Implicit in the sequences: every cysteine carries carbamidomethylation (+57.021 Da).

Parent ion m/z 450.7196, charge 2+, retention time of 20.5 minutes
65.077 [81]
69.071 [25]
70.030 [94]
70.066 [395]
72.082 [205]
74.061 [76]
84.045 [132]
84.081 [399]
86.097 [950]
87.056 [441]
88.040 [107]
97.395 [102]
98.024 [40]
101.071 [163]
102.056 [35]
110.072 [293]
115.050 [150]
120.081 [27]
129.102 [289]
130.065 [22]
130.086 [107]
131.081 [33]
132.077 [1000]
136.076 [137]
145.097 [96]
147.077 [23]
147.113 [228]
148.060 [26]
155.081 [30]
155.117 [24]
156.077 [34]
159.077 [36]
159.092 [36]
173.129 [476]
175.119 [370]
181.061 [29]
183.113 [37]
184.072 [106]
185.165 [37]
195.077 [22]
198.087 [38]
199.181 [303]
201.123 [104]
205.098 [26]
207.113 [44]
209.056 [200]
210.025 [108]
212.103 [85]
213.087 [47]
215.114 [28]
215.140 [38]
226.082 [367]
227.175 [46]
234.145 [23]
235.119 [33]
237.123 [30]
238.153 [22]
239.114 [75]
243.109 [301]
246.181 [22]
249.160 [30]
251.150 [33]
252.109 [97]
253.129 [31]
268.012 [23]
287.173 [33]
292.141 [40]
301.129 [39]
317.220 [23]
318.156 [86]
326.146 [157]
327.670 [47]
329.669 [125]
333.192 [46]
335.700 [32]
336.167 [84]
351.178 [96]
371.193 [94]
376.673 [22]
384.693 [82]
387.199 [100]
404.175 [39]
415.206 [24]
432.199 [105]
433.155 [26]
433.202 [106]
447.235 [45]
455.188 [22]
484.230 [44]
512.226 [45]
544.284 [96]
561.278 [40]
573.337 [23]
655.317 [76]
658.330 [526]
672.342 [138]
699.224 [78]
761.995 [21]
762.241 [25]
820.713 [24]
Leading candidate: NQPNNWK
Probability correct: 98%
Modifications: none; Theoretical neutral mass: 899.4250 Da; Cleavages seen: 5 of 6; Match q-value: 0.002; Order not fixed by the main ion series: N1-Q2
Annotation: [(658.330, "y5+"), (87.056, "a1+"), (84.081, "immonium K-NH3"), (70.066, "immonium P"), (226.082, "b2-NH3+"), (243.109, "b2+"), (129.102, "y1-H2O+"), (147.113, "y1+"), (101.071, "immonium Q"), (326.146, "PNN internal"), (84.045, "immonium Q-NH3"), (329.669, "y5++"), (130.086, "y1-NH3+"), (333.192, "y2+"), (447.235, "y3+"), (512.226, "PNNW internal"), (561.278, "y4+"), (159.092, "immonium W"), (215.114, "a2+")]

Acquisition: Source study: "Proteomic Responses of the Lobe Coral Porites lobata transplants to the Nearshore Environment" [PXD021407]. Derived from Porites lobata. Sample details: material: coral fragment; extract: host S9 post-mitochondrial protein fraction, tryptic digest. Protease used: trypsin. Instrument: Q Exactive (fragmentation by HCD).